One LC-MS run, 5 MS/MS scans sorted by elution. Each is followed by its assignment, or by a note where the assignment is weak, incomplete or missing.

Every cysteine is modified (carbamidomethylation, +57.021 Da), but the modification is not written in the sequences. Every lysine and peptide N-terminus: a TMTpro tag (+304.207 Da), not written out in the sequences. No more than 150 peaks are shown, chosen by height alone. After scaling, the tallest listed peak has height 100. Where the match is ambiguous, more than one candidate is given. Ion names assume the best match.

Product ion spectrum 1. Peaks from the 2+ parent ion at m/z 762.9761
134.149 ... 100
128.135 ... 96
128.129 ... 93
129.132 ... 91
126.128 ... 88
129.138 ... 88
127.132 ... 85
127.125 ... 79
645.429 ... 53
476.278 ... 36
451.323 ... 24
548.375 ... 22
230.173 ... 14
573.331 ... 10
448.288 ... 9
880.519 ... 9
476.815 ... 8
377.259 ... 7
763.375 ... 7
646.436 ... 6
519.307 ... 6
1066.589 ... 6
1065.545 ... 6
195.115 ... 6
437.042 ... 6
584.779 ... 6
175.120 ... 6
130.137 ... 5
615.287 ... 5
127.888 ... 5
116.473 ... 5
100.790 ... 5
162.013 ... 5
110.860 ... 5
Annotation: 451.323 -> y1, 548.375 -> y2, 645.429 -> y3, 476.815 -> y6^2, 476.278 -> b2, 573.331 -> b3, 880.519 -> b6, 448.288 -> a2, 195.115 -> internal PP, 126.128 -> reporter, 127.125 -> reporter, 127.132 -> reporter, 128.129 -> reporter, 128.135 -> reporter, 129.132 -> reporter, 129.138 -> reporter, 130.137 -> reporter, 134.149 -> reporter, 646.436 -> y3 M+1
Top hit: GNPPPIPPK [firm, 98%]
Theoretical neutral mass: 1523.9321 Da
Precursor mass error: +3.6 ppm
Neutral mass: 1523.938 Da

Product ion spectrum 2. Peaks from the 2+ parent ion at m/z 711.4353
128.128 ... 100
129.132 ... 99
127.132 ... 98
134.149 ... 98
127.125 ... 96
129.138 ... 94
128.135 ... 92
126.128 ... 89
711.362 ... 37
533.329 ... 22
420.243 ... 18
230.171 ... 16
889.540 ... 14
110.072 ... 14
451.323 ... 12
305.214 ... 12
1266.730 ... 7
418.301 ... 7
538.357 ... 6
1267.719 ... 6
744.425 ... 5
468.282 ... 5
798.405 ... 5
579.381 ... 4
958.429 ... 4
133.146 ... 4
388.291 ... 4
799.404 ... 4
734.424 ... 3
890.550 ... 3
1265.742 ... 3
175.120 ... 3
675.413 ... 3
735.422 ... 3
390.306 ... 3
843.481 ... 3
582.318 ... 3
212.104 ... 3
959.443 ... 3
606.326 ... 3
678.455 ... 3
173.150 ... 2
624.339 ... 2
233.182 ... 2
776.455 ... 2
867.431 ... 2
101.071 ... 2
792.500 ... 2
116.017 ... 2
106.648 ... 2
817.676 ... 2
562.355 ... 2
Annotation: 451.323 -> y1, 579.381 -> y2, 678.455 -> y3, 792.500 -> y4, 889.540 -> y5, 418.301 -> b1, 533.329 -> b2, 744.425 -> b4, 562.355 -> y2-NH3, 390.306 -> a1, 101.071 -> immonium Q, 305.214 -> intact tag, 126.128 -> reporter, 127.125 -> reporter, 127.132 -> reporter, 128.128 -> reporter, 128.135 -> reporter, 129.132 -> reporter, 129.138 -> reporter, 133.146 -> reporter, 134.149 -> reporter, 890.550 -> y5 M+1
Top hit: LDPNVQK [firm, 99%]
Theoretical neutral mass: 1420.8535 Da
Precursor mass error: +1.8 ppm
Neutral mass: 1420.856 Da

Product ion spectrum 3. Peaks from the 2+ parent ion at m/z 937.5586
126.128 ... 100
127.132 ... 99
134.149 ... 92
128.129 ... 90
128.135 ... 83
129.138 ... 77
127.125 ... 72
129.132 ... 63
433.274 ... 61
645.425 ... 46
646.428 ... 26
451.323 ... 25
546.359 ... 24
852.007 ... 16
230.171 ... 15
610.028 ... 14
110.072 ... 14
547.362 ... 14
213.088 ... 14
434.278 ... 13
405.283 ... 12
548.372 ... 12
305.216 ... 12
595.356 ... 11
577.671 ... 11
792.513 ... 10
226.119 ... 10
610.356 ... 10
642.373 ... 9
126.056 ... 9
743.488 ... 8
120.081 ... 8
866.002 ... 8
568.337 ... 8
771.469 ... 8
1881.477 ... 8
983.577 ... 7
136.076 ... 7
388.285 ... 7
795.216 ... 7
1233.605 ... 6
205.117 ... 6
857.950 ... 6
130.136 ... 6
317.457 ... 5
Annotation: 451.323 -> y1, 548.372 -> y2, 645.425 -> y3, 433.274 -> b1, 546.359 -> b2, 771.469 -> b4, 405.283 -> a1, 213.088 -> internal PD, 226.119 -> internal PQ, 120.081 -> immonium F, 305.216 -> intact tag, 126.128 -> reporter, 127.125 -> reporter, 127.132 -> reporter, 128.129 -> reporter, 128.135 -> reporter, 129.132 -> reporter, 129.138 -> reporter, 130.136 -> reporter, 134.149 -> reporter, 434.278 -> b1 M+1, 547.362 -> b2 M+1, 646.428 -> y3 M+1
Top hit: QIPQPDVFPPK [firm, 99%]
Theoretical neutral mass: 1873.0959 Da
Precursor mass error: +3.6 ppm
Neutral mass: 1873.103 Da

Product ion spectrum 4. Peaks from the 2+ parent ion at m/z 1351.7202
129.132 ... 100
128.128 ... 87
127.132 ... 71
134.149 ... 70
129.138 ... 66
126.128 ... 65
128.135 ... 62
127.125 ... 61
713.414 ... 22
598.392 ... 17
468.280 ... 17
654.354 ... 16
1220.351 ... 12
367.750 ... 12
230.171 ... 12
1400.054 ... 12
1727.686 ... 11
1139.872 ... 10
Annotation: 598.392 -> y2, 713.414 -> y3, 468.280 -> b1, 654.354 -> b3, 126.128 -> reporter, 127.125 -> reporter, 127.132 -> reporter, 128.128 -> reporter, 128.135 -> reporter, 129.132 -> reporter, 129.138 -> reporter, 134.149 -> reporter
Top hit: YADDTFTPAFVSTVGIDFK [tentative, 60%]
Neutral mass: 2701.426 Da

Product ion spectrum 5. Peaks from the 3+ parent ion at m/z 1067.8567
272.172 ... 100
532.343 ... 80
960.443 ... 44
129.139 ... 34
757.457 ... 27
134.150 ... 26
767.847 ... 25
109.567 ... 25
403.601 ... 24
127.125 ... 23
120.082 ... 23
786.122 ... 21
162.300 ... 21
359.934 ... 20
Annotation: 272.172 -> y2, 960.443 -> y8, 532.343 -> b2, 757.457 -> b4, 120.082 -> immonium F, 127.125 -> reporter, 129.139 -> reporter, 134.150 -> reporter
Top hit: LNPQEEVDMPVFFYIDPEFAEDPR [tentative, 60%]
Neutral mass: 3200.548 Da

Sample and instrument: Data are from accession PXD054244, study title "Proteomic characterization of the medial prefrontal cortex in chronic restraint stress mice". Species: Mus musculus. The digestion used trypsin. Instrument for these spectra: Orbitrap Fusion Lumos.